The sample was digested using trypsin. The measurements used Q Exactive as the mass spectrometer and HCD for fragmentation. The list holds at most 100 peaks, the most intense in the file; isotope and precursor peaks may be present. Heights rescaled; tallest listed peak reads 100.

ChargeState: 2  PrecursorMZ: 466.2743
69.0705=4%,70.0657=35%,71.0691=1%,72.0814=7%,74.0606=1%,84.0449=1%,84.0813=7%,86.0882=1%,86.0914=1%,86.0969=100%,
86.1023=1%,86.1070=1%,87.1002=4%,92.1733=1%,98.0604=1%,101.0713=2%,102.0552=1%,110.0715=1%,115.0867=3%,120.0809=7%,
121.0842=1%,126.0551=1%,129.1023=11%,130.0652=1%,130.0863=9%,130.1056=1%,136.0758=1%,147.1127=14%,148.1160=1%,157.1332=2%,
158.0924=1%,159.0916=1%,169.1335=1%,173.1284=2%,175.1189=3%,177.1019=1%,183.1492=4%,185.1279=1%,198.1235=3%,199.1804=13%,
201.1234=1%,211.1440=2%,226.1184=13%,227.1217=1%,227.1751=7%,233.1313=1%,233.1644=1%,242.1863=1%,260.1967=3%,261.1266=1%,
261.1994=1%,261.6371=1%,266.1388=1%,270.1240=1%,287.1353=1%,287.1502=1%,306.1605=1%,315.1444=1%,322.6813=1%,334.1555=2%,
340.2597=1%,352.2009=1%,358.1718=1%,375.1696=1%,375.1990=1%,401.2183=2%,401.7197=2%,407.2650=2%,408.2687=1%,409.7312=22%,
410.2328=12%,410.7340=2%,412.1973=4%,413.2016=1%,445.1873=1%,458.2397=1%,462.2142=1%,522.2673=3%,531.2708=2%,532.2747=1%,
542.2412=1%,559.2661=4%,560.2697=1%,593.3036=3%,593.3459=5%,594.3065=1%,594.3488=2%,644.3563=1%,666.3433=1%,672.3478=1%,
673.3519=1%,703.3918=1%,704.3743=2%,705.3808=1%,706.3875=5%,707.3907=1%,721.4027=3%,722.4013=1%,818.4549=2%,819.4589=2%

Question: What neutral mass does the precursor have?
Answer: First m/z − 1.00728, then × 2: 930.534 Da.

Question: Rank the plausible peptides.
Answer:
1) IPQWFIK, 0.99

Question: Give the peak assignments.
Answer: 70.0657 -> P immonium, 71.0691 -> P immonium iso1, 84.0449 -> Q-NH3 immonium, 84.0813 -> K-NH3 immonium, 86.0969 -> L/I immonium, 87.1002 -> L/I immonium iso1, 101.0713 -> Q immonium, 120.0809 -> F immonium, 121.0842 -> F immonium iso1, 129.1023 -> y1-H2O, 130.0863 -> y1-NH3, 130.1056 -> y1-H2O iso1, 147.1127 -> y1, 148.1160 -> y1 iso1, 159.0916 -> W immonium, 183.1492 -> a2, 198.1235 -> internal-PQ-CO, 211.1440 -> b2, 226.1184 -> internal-PQ, 227.1217 -> internal-PQ iso1, 242.1863 -> y2-H2O, 260.1967 -> y2, 261.1994 -> y2 iso1, 287.1502 -> internal-QW-CO, 306.1605 -> internal-WF-CO, 315.1444 -> internal-QW, 334.1555 -> internal-WF, 401.2183 -> y6-NH3++, 401.7197 -> y6-NH3++ iso1, 407.2650 -> y3, 408.2687 -> y3 iso1, 409.7312 -> y6++, 410.2328 -> y6++ iso1, 410.7340 -> y6++ iso2, 412.1973 -> internal-PQW, 413.2016 -> internal-PQW iso1, 462.2142 -> internal-QWF, 559.2661 -> internal-PQWF, 560.2697 -> internal-PQWF iso1, 593.3459 -> y4, 594.3488 -> y4 iso1, 644.3563 -> a5, 672.3478 -> b5, 673.3519 -> b5 iso1, 704.3743 -> y5-NH3, 705.3808 -> y5-NH3 iso1, 721.4027 -> y5, 722.4013 -> y5 iso1, 818.4549 -> y6, 819.4589 -> y6 iso1

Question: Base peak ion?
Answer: The peak at m/z 86.0969 is the ion L/I immonium, which here means the immonium ion of leucine or isoleucine.

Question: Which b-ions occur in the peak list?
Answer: b2 and b5.